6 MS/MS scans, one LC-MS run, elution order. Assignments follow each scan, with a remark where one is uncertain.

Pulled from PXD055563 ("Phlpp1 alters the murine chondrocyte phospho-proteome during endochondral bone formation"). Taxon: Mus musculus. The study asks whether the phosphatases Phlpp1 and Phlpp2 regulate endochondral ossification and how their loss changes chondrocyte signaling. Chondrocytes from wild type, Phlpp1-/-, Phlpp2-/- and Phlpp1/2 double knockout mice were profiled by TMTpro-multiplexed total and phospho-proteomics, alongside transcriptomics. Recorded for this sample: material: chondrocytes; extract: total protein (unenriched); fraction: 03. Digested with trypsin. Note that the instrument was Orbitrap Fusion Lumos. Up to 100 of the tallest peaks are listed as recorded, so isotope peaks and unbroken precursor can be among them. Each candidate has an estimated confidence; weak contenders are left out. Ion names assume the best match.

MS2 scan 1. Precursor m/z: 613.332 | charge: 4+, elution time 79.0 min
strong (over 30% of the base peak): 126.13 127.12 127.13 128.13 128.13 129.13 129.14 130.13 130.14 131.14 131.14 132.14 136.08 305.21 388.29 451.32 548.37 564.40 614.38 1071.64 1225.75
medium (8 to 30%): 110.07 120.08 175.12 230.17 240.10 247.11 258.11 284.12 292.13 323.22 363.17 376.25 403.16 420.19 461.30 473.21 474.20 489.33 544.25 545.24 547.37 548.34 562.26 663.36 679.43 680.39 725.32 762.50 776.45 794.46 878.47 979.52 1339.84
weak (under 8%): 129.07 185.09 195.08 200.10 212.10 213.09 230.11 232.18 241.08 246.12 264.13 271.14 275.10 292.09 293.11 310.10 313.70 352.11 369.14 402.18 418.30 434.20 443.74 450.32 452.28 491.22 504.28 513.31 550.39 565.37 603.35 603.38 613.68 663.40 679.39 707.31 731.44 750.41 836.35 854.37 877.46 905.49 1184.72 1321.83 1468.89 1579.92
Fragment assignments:
451.32,y1
564.40,y2
679.43,y3
794.46,y4
1339.84,y6
1468.89,y7
292.13,b2
420.19,b3
491.22,b4
562.26,b5
725.32,b6
854.37,b7
776.45,y4-H2O
1321.83,y6-H2O
1579.92,y8-NH3
275.10,b2-NH3
402.18,b3-H2O
403.16,b3-NH3
473.21,b4-H2O
474.20,b4-NH3
544.25,b5-H2O
545.24,b5-NH3
707.31,b6-H2O
836.35,b7-H2O
264.13,a2
271.14,int. QAA
363.17,int. YQA
434.20,int. YQAA
663.36,int. K[+304.2071]DD
136.08,Imm-Y
305.21,whole tag
126.13,reporter
127.12,reporter
127.13,reporter
128.13,reporter
128.13,reporter
129.13,reporter
129.14,reporter
130.13,reporter
130.14,reporter
131.14,reporter
131.14,reporter
132.14,reporter
Sequence: QYQAAYEQELK[+304.2071]DDLK[+304.2071] 0.99
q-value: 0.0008 | Protein's organism: Mus musculus | Measured neutral mass: 2449.299 Da

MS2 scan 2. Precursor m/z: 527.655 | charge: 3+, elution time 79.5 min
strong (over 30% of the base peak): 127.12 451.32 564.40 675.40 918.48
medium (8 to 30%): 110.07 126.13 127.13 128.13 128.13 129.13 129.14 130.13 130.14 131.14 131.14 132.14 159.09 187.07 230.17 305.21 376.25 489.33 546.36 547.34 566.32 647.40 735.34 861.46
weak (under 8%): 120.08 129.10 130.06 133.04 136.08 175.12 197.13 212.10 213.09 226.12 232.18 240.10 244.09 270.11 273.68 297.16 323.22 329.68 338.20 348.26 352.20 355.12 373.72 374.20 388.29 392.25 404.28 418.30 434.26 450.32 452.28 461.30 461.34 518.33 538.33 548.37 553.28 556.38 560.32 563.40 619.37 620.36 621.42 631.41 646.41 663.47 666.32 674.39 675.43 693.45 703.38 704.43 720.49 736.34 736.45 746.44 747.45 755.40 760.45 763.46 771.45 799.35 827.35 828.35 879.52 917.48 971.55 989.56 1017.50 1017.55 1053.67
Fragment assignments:
451.32,y1
564.40,y2
663.47,y3
720.49,y4
376.25,b1
489.33,b2
546.36,b3
675.40,b4
746.44,b5
861.46,b6
918.48,b7
1017.55,b8
348.26,a1
461.34,a2
647.40,a4
989.56,a8
187.07,int. GE
244.09,int. AN[+0.9840]G
305.21,whole tag
126.13,reporter
127.12,reporter
127.13,reporter
128.13,reporter
128.13,reporter
129.13,reporter
129.14,reporter
130.13,reporter
130.14,reporter
131.14,reporter
131.14,reporter
132.14,reporter
Sequence: [+304.2071]-ALGEAN[+0.9840]GVLK[+304.2071] 0.99
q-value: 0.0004 | Protein's organism: Mus musculus | Measured neutral mass: 1579.943 Da

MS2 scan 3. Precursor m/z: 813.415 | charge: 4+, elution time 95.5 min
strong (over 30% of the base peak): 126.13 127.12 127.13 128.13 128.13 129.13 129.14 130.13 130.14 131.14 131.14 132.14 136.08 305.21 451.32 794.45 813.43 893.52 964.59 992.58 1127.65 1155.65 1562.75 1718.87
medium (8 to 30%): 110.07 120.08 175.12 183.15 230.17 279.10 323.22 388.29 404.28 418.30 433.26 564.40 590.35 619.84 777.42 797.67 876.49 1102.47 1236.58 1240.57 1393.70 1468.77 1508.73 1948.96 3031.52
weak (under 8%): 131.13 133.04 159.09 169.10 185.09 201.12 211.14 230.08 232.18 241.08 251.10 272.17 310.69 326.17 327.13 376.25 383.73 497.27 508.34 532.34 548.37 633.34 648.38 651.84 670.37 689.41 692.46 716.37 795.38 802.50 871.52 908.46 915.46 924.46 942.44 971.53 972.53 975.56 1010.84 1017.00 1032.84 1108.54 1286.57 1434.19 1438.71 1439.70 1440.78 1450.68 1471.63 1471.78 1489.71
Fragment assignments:
451.32,y1
564.40,y2
692.46,y3
1393.70,y8
1508.73,y9
1718.87,y11
924.46,y12²⁺
1948.96,y13
794.45,b4
893.52,b5
992.58,b6
1155.65,b7
651.84,b8²⁺
915.46,y12-H2O²⁺
648.38,b3-NH3
777.42,b4-NH3
876.49,b5-NH3
975.56,b6-NH3
1468.77,b10-CH4SO
964.59,a6
1127.65,a7
326.17,int. PID
120.08,Imm-F
133.04,Imm-C(cam)
136.08,Imm-Y
305.21,whole tag
126.13,reporter
127.12,reporter
127.13,reporter
128.13,reporter
128.13,reporter
129.13,reporter
129.14,reporter
130.13,reporter
130.14,reporter
131.13,reporter
131.14,reporter
131.14,reporter
132.14,reporter
Sequence: [+304.2071]-RGFEVVYM[+15.9949]TEPIDEYC[+57.0215]VQQLK[+304.2071] plus a sodium ion in place of a proton (+21.982 Da), site not determined 0.90
Protein's organism: Mus musculus | Measured neutral mass: 3249.631 Da

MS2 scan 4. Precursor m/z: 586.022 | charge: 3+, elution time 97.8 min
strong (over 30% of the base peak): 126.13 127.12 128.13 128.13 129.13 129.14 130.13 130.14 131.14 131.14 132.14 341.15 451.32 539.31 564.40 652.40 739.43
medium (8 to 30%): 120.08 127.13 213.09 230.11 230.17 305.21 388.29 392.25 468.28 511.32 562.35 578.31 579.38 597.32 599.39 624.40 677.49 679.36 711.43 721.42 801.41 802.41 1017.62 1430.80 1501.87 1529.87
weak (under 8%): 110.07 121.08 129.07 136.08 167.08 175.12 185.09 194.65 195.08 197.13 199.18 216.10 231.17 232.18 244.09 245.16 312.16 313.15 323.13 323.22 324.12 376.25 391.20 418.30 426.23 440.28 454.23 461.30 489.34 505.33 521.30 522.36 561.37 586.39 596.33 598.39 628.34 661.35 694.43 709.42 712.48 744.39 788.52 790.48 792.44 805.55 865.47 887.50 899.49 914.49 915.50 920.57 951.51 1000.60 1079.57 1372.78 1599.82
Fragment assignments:
451.32,y1
564.40,y2
677.49,y3
805.55,y4
920.57,y5
1017.62,y6
392.25,b1
539.31,b2
652.40,b3
739.43,b4
951.51,b6
1079.57,b7
788.52,y4-NH3
1000.60,y6-NH3
521.30,b2-H2O
721.42,b4-H2O
511.32,a2
624.40,a3
711.43,a4
167.08,int. SP-H2O
185.09,int. SP
213.09,int. PN[+0.9840]
216.10,int. N[+0.9840]Q-CO
244.09,int. N[+0.9840]Q
341.15,int. PN[+0.9840]Q
454.23,int. PN[+0.9840]QI
120.08,Imm-F
305.21,whole tag
126.13,reporter
127.12,reporter
127.13,reporter
128.13,reporter
128.13,reporter
129.13,reporter
129.14,reporter
130.13,reporter
130.14,reporter
131.14,reporter
131.14,reporter
132.14,reporter
121.08,Imm-F 13C
Sequence: [+304.2071]-SFLSPN[+0.9840]QILK[+304.2071] 0.98
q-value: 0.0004 | Protein's organism: Mus musculus | Measured neutral mass: 1755.044 Da

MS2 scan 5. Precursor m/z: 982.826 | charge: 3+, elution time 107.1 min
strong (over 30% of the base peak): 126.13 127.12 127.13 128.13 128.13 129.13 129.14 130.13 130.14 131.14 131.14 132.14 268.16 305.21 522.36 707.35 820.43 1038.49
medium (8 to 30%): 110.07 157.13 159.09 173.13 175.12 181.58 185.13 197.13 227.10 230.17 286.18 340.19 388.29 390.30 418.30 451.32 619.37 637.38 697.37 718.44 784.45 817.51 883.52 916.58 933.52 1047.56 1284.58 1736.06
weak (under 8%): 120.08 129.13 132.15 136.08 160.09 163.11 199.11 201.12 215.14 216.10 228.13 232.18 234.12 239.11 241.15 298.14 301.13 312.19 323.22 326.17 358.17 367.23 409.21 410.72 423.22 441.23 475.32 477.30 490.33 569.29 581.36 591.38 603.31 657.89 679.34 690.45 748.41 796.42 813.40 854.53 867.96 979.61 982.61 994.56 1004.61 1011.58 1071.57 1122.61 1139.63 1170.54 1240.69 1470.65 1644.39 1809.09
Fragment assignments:
175.12,y1
697.37,y6
1038.49,y9
477.30,b2
707.35,b4
820.43,b5
933.52,b6
1047.56,b7
340.19,y6-H2O²⁺
216.10,int. TGG
228.13,int. GGL
110.07,Imm-H
159.09,Imm-W
305.21,whole tag
126.13,reporter
127.12,reporter
127.13,reporter
128.13,reporter
128.13,reporter
129.13,reporter
129.13,reporter
129.14,reporter
130.13,reporter
130.14,reporter
131.14,reporter
131.14,reporter
132.14,reporter
132.15,reporter
160.09,Imm-W 13C
Sequence: [+304.2071]-ATDDLINVTGGLWNMPEDNGLHTR with an M+3 precursor 0.55 / [+304.2071]-ATDDLINVTGGLWN[+0.9840]MPEDNGLHTR with an M+2 precursor 0.35
The extra dalton could be deamidation or an isotope peak.
Protein's organism: Mus musculus | Measured neutral mass: 2945.456 Da (M+3 peak)

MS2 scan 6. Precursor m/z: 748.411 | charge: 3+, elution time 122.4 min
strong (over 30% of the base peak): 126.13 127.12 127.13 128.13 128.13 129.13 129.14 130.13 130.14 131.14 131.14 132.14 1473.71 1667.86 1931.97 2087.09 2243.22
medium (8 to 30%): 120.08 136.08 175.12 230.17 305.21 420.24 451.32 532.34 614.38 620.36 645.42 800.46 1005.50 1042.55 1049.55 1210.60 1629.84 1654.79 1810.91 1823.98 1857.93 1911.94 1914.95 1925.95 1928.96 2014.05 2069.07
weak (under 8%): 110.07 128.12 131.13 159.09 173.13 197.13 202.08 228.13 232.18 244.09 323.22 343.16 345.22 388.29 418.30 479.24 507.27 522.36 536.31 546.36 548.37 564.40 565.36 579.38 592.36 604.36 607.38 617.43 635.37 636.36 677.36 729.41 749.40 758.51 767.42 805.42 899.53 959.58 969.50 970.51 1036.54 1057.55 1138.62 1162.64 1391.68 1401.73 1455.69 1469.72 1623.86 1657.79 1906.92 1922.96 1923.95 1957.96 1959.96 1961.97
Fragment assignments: no ion series assigned
Sequence: unknown
Measured neutral mass: 2242.211 Da